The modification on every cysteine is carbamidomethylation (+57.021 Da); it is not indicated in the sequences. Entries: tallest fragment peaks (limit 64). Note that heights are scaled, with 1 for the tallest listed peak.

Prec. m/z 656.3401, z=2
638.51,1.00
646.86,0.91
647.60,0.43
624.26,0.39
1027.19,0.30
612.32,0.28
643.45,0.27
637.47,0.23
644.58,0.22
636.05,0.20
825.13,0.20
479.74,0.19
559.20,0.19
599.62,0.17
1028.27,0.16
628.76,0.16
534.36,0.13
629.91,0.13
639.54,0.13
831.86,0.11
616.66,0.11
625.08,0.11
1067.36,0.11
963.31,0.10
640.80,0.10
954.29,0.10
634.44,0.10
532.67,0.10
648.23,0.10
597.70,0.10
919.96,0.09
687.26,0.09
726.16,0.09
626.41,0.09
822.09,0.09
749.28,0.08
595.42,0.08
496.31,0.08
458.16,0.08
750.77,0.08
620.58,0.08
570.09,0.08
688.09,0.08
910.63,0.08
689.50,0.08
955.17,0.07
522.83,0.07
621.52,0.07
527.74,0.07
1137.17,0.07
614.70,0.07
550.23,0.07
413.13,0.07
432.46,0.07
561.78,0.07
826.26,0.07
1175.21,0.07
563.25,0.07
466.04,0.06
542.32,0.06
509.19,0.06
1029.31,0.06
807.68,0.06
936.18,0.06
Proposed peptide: LMLEHEGEVVR
Confidence in the match: very strong, 99%
Elemental formula: C56H94N16O18S | Calculated monoisotopic mass: 1310.6653 Da | Matched intensity: 28% | Species: Ceratopteris richardii | Precursor neutral mass: 1310.666 Da
Peaks accounted for: 646.86 is p-H2O++; 624.26 is b5; 825.13 is y7; 559.20 is y5; 599.62 is y10++; 534.36 is y9++; 625.08 is b5 iso1; 1067.36 is y9; 954.29 is y8; 955.17 is y8 iso1; 413.13 is y7++; 826.26 is y7 iso1; 542.32 is y5-NH3

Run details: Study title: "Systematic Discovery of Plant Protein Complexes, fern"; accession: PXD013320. Source species: Ceratopteris richardii. Recorded for this sample: run type: fraction series; material: frond extract; extract: native extract, size exclusion chromatography. Digested with trypsin. Spectra from Orbitrap Fusion. Fragment m/z values are accurate only to about 0.5.